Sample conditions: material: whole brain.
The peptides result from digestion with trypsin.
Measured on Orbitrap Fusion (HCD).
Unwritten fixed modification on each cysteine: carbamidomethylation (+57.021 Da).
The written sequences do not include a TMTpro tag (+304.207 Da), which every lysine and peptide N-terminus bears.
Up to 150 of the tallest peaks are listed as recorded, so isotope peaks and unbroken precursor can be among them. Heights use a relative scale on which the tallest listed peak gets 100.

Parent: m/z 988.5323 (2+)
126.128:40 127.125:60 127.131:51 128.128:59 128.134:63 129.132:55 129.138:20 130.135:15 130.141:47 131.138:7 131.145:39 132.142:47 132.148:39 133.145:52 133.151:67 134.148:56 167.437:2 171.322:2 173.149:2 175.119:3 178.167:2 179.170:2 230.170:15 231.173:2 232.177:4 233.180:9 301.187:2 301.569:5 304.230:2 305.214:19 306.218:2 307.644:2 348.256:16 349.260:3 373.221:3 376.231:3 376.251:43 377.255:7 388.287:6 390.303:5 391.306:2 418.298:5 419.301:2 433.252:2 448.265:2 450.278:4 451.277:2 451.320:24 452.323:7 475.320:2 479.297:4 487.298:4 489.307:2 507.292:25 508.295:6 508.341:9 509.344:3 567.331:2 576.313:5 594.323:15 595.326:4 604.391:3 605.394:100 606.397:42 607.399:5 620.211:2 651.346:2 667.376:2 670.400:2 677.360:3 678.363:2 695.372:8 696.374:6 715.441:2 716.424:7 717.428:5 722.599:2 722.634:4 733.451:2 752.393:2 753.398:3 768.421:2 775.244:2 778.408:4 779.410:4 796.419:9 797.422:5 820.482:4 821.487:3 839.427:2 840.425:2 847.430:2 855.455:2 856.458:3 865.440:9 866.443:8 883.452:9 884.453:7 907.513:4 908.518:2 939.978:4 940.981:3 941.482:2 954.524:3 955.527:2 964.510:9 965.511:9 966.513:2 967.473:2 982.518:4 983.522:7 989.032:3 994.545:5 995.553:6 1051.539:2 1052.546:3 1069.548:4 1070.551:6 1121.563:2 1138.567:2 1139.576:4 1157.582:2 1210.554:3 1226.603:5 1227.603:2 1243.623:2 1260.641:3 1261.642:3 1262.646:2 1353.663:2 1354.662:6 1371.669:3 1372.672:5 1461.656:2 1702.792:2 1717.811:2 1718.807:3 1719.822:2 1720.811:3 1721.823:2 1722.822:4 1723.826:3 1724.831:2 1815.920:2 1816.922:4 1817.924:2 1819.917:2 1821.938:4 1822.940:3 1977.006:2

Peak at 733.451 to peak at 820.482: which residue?
The separation is 87.031, consistent with serine (S) at residue mass 87.032.

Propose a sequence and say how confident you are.
AMSTTSVSSSQPGK, probability 99%

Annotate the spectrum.
451.320 -> y1 | 508.341 -> y2 | 605.394 -> y3 | 733.451 -> y4 | 820.482 -> y5 | 907.513 -> y6 | 994.545 -> y7 | 376.251 -> b1 | 507.292 -> b2 | 594.323 -> b3 | 695.372 -> b4 | 796.419 -> b5 | 883.452 -> b6 | 982.518 -> b7 | 1069.548 -> b8 | 1243.623 -> b10 | 1371.669 -> b11 | 715.441 -> y4-H2O | 716.424 -> y4-NH3 | 576.313 -> b3-H2O | 677.360 -> b4-H2O | 778.408 -> b5-H2O | 865.440 -> b6-H2O | 964.510 -> b7-H2O | 1051.539 -> b8-H2O | 1138.567 -> b9-H2O | 1353.663 -> b11-H2O | 348.256 -> a1 | 479.297 -> a2 | 667.376 -> a4 | 768.421 -> a5 | 855.455 -> a6 | 954.524 -> a7 | 305.214 -> intact tag | 126.128 -> tag reporter | 127.125 -> tag reporter | 127.131 -> tag reporter | 128.128 -> tag reporter | 128.134 -> tag reporter | 129.132 -> tag reporter | 129.138 -> tag reporter | 130.135 -> tag reporter | 130.141 -> tag reporter | 131.138 -> tag reporter | 131.145 -> tag reporter | 132.142 -> tag reporter | 132.148 -> tag reporter | 133.145 -> tag reporter | 133.151 -> tag reporter | 134.148 -> tag reporter | 306.218 -> intact tag M+1 | 349.260 -> a1 M+1 | 377.255 -> b1 M+1 | 452.323 -> y1 M+1 | 508.295 -> b2 M+1 | 509.344 -> y2 M+1 | 595.326 -> b3 M+1 | 606.397 -> y3 M+1 | 607.399 -> y3 M+2 | 678.363 -> b4-H2O M+1 | 696.374 -> b4 M+1 | 717.428 -> y4-NH3 M+1 | 779.410 -> b5-H2O M+1 | 797.422 -> b5 M+1 | 821.487 -> y5 M+1 | 866.443 -> b6-H2O M+1 | 884.453 -> b6 M+1 | 908.518 -> y6 M+1 | 955.527 -> a7 M+1 | 965.511 -> b7-H2O M+1 | 966.513 -> b7-H2O M+2 | 1052.546 -> b8-H2O M+1

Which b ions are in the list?
b1, b2, b3, b4, b5, b6, b7, b8, b10 and b11.

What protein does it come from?
Drebrin-like protein (Dbnl, Q9JHL4), residues 275 to 288.